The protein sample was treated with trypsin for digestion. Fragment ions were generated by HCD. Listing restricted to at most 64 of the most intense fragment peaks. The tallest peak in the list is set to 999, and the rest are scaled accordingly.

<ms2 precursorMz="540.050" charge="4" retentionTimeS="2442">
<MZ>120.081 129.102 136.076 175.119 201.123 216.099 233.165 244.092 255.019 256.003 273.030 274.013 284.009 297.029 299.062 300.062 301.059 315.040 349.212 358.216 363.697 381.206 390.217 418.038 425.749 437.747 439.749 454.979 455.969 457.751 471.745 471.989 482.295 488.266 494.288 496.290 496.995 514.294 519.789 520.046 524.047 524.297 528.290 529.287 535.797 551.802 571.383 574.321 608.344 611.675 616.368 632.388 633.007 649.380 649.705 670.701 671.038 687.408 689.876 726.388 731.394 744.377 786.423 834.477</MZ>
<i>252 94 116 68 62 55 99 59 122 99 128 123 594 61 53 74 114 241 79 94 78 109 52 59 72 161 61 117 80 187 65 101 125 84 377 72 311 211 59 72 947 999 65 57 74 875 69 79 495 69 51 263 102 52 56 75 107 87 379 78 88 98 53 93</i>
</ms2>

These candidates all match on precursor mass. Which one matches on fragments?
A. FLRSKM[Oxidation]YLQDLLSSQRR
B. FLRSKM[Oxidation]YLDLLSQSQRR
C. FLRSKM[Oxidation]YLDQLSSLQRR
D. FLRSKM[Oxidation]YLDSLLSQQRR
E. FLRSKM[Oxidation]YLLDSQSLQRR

FLRSKM[Oxidation]YLDLLSQSQRR, listed as B. Ion types: b and y; matched: 10 for A, 13 for B, 11 for C, 11 for D and 11 for E.

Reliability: 90%
What each peak is: 120.081 (imm F) | 136.076 (imm Y) | 175.119 (y1) | 233.165 (a2) | 381.206 (y6(2+)) | 390.217 (b6(2+)) | 437.747 (y7(2+)) | 471.745 (b7(2+)) | 494.288 (y8(2+)) | 524.047 (parent-64(4+)) | 524.297 (parent-64(4+)+i) | 528.290 (b8(2+)) | 529.287 (y4-17) | 551.802 (y9(2+)) | 608.344 (y10(2+)) | 632.388 (b5) | 633.007 (y15(3+)) | 670.701 (y16(3+)) | 671.038 (y16(3+)+i) | 689.876 (y11(2+)) | 744.377 (y6-17)